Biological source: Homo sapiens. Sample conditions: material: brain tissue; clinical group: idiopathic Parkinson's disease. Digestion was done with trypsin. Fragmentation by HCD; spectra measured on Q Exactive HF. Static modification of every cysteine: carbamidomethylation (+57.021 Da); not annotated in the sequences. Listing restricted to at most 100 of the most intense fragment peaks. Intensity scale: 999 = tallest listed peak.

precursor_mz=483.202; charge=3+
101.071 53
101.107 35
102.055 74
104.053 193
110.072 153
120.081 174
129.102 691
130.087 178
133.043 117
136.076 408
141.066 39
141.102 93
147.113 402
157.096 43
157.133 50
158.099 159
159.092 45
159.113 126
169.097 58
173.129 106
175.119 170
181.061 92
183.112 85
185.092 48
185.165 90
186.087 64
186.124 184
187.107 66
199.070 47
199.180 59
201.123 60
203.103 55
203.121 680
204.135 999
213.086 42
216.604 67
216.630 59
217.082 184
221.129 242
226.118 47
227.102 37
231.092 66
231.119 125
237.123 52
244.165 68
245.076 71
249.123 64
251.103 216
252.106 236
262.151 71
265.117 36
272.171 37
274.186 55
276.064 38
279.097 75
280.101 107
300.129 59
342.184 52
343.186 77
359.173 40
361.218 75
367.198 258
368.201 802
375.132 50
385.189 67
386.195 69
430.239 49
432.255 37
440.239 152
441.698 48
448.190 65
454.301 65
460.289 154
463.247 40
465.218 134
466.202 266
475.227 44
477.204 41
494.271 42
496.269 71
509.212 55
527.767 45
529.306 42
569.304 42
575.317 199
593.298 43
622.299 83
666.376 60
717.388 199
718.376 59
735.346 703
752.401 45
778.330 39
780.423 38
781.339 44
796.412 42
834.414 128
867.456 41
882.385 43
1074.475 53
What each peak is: 102.055 -> imm E | 110.072 -> imm H | 133.043 -> imm C(cam) | 136.076 -> imm Y | 217.082 -> a2+ | 245.076 -> b2+ | 300.129 -> y3+ | 441.698 -> y8++ | 477.204 -> p-H2O+++ | 781.339 -> y7+ | 882.385 -> y8+
Interpretation: DEGTYTCALHHSG (30%)
Observed mass: 1446.584 Da